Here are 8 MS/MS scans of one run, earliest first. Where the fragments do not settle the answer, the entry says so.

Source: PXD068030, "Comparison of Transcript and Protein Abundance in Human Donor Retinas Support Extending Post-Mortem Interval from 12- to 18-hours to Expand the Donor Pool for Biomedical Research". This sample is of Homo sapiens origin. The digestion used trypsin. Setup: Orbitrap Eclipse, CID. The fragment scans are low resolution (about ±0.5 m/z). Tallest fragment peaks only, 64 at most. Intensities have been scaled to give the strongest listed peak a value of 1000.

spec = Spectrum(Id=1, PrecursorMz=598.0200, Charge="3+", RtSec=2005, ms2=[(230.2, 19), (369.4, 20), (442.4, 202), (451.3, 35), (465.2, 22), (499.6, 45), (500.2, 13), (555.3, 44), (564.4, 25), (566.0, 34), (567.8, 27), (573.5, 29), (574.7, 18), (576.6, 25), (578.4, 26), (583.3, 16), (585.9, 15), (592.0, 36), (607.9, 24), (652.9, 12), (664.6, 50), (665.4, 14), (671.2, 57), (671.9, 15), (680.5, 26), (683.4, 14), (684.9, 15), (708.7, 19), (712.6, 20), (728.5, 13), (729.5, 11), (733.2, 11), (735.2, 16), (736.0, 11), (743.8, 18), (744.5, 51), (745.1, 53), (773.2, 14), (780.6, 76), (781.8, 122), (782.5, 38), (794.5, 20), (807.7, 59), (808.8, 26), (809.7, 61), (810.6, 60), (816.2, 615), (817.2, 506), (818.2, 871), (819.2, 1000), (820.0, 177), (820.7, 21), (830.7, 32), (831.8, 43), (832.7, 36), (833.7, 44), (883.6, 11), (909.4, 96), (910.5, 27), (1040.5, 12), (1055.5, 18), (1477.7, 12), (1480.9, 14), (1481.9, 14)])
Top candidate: [TMTpro]-C[Carbamidomethyl]LSEDK[TMTpro]K[TMTpro], probability 0.90
Assigned peaks: 442.4 is y2++, 451.3 is y1, 465.2 is b1, 555.3 is y4-H2O++, 564.4 is y4++, 578.4 is b2, 607.9 is y5++, 664.6 is y6++, 909.4 is b5, 910.5 is b5 M+1

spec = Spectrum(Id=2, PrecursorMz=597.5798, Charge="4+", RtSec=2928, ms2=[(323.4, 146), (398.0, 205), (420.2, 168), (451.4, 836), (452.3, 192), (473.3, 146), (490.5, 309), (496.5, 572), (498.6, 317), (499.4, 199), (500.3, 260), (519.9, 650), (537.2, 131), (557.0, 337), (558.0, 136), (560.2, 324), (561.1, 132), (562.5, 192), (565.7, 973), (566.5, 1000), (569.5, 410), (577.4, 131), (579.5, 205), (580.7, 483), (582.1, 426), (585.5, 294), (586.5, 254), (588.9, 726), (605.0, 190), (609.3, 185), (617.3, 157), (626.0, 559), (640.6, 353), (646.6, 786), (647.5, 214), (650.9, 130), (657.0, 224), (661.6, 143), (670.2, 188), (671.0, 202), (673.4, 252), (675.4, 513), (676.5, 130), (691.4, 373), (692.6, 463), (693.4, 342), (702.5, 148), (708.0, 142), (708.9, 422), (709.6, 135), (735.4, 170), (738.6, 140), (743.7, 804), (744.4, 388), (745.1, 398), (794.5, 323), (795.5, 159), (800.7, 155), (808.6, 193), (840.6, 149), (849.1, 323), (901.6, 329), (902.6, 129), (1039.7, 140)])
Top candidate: [TMTpro]-N[Deamidated]GLTPLHVAAHYDNQK[TMTpro], probability 0.95
Assigned peaks: 420.2 is b1, 451.4 is y1, 452.3 is y1 M+1, 473.3 is b11+++, 496.5 is y10+++, 519.9 is b7++, 562.5 is a3 or y2-NH3, 566.5 is y12+++, 569.5 is b8++, 579.5 is y2, 605.0 is b9++, 626.0 is y8++, 640.6 is b10++, 646.6 is b15+++, 657.0 is y15+++, 673.4 is b4-H2O, 675.4 is y9++ or y3-H2O, 691.4 is b4, 708.9 is b11++, 800.7 is y11++, 808.6 is y4, 849.1 is y12++, 901.6 is b6, 902.6 is b6 M+1

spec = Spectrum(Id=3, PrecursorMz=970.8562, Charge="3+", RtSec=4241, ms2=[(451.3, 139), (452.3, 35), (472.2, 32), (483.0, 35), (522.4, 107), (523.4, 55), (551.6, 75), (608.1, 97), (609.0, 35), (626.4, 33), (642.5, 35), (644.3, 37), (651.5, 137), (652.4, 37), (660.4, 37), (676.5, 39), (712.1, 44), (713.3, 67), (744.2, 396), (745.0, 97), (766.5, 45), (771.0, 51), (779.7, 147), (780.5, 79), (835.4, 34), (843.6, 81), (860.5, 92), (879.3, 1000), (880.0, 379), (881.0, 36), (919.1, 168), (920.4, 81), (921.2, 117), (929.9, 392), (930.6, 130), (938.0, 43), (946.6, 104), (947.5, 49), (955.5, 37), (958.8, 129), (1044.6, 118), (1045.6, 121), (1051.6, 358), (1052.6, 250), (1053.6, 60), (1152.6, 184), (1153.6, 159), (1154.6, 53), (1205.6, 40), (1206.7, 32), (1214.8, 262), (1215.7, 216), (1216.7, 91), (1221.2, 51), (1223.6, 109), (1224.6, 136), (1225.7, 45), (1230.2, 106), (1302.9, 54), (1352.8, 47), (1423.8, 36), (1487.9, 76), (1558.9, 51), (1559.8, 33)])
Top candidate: [TMTpro]-QVQEAIAGISN[Deamidated]AAQATSPTDEAK[TMTpro] selected as M+1, probability 0.40; alternatively [TMTpro]-QVQEAIAGISNAAQATSPTDEAK[TMTpro] selected as M+2, probability 0.35
A deamidated peptide is hard to tell from a heavier isotope of the unmodified one.
Assigned peaks, taking the likeliest candidate: 451.3 is y1, 452.3 is y1 M+1, 483.0 is y6++, 522.4 is y2, 608.1 is b9++, 651.5 is y3, 652.4 is y3 M+1, 660.4 is b3, 676.5 is y10++, 712.1 is y11++, 744.2 is b12++, 766.5 is y4, 771.0 is b13-H2O++, 860.5 is b5, 879.3 is b15++, 921.2 is b16-H2O++, 929.9 is b16++, 946.6 is y6-H2O, 955.5 is b6-H2O, 1044.6 is b7, 1051.6 is y7, 1052.6 is y7 M+1, 1152.6 is y8, 1153.6 is y8 M+1, 1205.6 is y9-H2O, 1214.8 is b9, 1215.7 is b9 M+1, 1221.2 is b22-H2O++, 1223.6 is y9, 1230.2 is b22++ or y22-H2O++, 1487.9 is b12, 1558.9 is b13, 1559.8 is b13 M+1

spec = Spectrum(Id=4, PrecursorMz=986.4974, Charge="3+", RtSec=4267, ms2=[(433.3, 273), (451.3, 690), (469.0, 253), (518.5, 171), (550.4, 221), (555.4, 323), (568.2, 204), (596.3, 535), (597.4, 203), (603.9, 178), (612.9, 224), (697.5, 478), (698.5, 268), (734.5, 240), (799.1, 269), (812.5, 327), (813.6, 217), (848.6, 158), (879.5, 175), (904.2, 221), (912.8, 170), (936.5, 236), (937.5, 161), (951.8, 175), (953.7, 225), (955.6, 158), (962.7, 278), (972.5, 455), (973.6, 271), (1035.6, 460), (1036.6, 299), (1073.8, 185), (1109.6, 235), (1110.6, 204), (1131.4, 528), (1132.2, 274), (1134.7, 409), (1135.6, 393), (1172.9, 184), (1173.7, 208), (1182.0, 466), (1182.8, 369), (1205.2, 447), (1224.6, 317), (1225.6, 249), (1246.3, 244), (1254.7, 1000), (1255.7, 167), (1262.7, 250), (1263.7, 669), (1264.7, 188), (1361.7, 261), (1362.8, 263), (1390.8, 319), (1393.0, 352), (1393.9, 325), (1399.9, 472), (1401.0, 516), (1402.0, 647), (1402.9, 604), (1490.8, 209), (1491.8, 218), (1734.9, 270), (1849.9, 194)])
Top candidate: [TMTpro]-QYPWGVVQVENEN[Deamidated]HC[Carbamidomethyl]DFVK[TMTpro], probability 0.90; alternatively [TMTpro]-QYPWGVVQVEN[Deamidated]ENHC[Carbamidomethyl]DFVK[TMTpro], probability 0.05
Localization is not certain.
Assigned peaks, taking the likeliest candidate: 433.3 is b1, 451.3 is y1, 469.0 is b5++, 518.5 is b6++, 550.4 is y2, 555.4 is y6++, 596.3 is b2, 597.4 is b2 M+1, 612.9 is y7++, 697.5 is y3, 698.5 is y3 M+1, 734.5 is y9++, 799.1 is y10++, 812.5 is y4, 813.6 is y4 M+1, 848.6 is y11++, 879.5 is b4, 912.8 is y12++, 936.5 is b5, 937.5 is b5 M+1, 955.6 is y5-NH3, 972.5 is y5, 973.6 is y5 M+1, 1035.6 is b6, 1036.6 is b6 M+1, 1073.8 is b15++, 1109.6 is y6, 1110.6 is y6 M+1, 1131.4 is b16++, 1134.7 is b7, 1182.0 is y17++, 1224.6 is y7, 1225.6 is y7 M+1, 1262.7 is b8, 1361.7 is b9, 1362.8 is b9 M+1, 1490.8 is b10, 1491.8 is b10 M+1

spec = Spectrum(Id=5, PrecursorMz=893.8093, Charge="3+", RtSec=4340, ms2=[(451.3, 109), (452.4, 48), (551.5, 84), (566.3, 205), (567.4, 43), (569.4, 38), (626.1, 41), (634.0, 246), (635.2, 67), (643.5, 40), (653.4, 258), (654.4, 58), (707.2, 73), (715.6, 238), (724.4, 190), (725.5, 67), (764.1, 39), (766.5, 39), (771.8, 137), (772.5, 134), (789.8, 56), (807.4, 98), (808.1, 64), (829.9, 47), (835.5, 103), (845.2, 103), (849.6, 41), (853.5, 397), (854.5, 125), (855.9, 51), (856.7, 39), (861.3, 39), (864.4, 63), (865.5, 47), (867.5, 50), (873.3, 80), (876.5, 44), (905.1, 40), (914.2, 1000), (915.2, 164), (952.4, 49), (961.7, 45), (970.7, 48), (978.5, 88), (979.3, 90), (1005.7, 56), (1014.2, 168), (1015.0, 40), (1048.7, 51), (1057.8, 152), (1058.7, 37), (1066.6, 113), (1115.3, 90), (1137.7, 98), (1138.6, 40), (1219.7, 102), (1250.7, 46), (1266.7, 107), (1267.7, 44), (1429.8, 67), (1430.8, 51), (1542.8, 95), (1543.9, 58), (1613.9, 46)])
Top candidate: [TMTpro]-FVSQTN[Deamidated]GNLYIANVEASDK[TMTpro], probability 0.80; alternatively [TMTpro]-FVSQTNGN[Deamidated]LYIANVEASDK[TMTpro], probability 0.15
Localization is not certain.
Assigned peaks, taking the likeliest candidate: 451.3 is y1, 551.5 is b2, 566.3 is y2, 567.4 is y2 M+1, 569.4 is y8++, 626.1 is y9++, 634.0 is b9++, 653.4 is y3, 654.4 is y3 M+1, 715.6 is b10++, 724.4 is y4, 725.5 is y4 M+1, 764.1 is y11++, 766.5 is b4, 771.8 is b11++, 807.4 is b12++, 835.5 is y5-H2O, 849.6 is y13++, 853.5 is y5, 854.5 is y5 M+1, 864.4 is b13++, 867.5 is b5, 905.1 is b14-H2O++, 914.2 is b14++, 952.4 is y6, 978.5 is b15++, 1014.2 is b16++, 1057.8 is b17++, 1066.6 is y7, 1115.3 is b18++, 1137.7 is y8, 1138.6 is y8 M+1, 1250.7 is y9, 1266.7 is b9, 1267.7 is b9 M+1, 1429.8 is b10, 1430.8 is b10 M+1, 1542.8 is b11, 1543.9 is b11 M+1, 1613.9 is b12

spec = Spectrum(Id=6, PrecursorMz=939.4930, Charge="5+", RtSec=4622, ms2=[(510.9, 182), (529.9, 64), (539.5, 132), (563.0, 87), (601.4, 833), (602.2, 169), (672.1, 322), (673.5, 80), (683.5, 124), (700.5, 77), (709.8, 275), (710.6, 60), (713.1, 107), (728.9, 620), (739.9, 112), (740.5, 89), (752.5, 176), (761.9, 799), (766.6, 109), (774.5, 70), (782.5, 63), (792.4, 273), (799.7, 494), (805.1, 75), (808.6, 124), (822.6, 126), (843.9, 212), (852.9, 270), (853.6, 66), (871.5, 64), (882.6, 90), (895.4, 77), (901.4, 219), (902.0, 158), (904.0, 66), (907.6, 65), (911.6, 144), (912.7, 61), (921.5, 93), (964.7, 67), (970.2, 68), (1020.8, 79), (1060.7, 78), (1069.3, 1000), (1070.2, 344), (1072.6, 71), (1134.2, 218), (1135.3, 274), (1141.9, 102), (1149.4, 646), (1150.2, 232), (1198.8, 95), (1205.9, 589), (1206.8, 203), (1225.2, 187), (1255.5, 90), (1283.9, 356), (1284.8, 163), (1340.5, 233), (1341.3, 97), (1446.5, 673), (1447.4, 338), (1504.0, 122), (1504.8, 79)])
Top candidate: [TMTpro]-K[TMTpro]APDAGGC[Carbamidomethyl]LHADPDLGVLC[Carbamidomethyl]PTGC[Carbamidomethyl]QLQEALLQQERPIR selected as M+1, probability 0.90
Assigned peaks: 510.9 is b4++, 683.5 is b8++, 713.1 is y18+++, 739.9 is b9++, 766.6 is y19+++, 799.7 is b18+++, 808.6 is b2 or b10++, 843.9 is b11++, 901.4 is b12++, 964.7 is y25+++, 970.2 is y16++, 1069.3 is y18++, 1149.4 is y19++, 1198.8 is b18++, 1205.9 is y20++ or b7, 1225.2 is y33+++, 1255.5 is y21++, 1283.9 is y22++, 1340.5 is y23++, 1446.5 is y25++, 1504.0 is y26++

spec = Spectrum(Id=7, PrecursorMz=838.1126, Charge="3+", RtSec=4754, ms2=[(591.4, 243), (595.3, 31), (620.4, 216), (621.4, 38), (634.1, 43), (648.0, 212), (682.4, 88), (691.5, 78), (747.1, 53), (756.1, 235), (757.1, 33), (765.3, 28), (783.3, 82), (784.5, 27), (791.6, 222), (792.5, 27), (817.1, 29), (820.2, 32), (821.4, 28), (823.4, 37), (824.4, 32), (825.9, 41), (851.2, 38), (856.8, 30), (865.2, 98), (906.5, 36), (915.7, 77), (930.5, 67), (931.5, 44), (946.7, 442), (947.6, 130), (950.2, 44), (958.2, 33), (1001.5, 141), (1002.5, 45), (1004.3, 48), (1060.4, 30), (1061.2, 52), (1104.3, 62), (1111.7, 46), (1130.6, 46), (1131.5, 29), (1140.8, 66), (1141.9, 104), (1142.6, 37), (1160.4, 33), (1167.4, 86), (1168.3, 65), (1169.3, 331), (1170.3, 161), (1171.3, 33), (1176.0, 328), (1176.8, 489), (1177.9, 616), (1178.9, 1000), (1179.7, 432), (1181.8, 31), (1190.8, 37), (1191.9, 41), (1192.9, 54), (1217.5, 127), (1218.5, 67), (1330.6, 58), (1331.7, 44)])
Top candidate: [TMTpro]-SLDK[TMTpro]EISEAFTSTGFDR selected as M+1, probability 0.99
Assigned peaks: 591.4 is b5++, 595.3 is y5, 620.4 is b3, 621.4 is b3 M+1, 648.0 is b6++, 682.4 is y6 or b7-H2O++, 691.5 is b7++, 756.1 is b8++, 765.3 is y7-H2O, 783.3 is y7, 784.5 is y7 M+1, 791.6 is b9++, 865.2 is b10++, 915.7 is b11++, 930.5 is y8, 931.5 is y8 M+1, 946.7 is y14++, 1001.5 is y9, 1002.5 is y9 M+1, 1111.7 is b15++, 1130.6 is y10, 1131.5 is y10 M+1, 1169.3 is b16++, 1181.8 is b5, 1217.5 is y11, 1218.5 is y11 M+1, 1330.6 is y12, 1331.7 is y12 M+1

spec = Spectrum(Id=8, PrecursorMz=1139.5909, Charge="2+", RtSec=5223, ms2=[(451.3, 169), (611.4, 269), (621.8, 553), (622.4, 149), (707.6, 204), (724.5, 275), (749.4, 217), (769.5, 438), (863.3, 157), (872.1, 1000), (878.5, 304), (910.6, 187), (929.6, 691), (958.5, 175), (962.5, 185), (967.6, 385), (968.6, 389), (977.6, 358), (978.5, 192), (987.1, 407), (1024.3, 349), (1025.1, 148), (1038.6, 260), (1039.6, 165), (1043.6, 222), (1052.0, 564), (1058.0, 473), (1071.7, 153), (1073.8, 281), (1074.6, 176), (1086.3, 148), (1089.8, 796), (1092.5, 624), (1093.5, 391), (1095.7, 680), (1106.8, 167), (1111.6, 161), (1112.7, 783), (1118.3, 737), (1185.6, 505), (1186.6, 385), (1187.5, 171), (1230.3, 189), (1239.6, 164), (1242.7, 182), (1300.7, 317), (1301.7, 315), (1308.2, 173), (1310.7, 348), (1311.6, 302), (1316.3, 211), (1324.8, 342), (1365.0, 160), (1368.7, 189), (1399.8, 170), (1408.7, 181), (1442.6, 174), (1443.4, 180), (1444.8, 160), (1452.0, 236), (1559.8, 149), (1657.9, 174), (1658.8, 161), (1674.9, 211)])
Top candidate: [TMTpro]-SEVEEVDFAGWLC[Carbamidomethyl]K[TMTpro] selected as M+1, probability 0.99
Assigned peaks: 451.3 is y1, 611.4 is y2, 724.5 is y3, 749.4 is b4, 878.5 is b5, 910.6 is y4, 967.6 is y5, 977.6 is b6, 978.5 is b6 M+1, 1038.6 is y6, 1039.6 is y6 M+1, 1092.5 is b7, 1093.5 is b7 M+1, 1185.6 is y7, 1186.6 is y7 M+1, 1239.6 is b8, 1300.7 is y8, 1301.7 is y8 M+1, 1310.7 is b9, 1311.6 is b9 M+1, 1399.8 is y9, 1657.9 is y11, 1658.8 is y11 M+1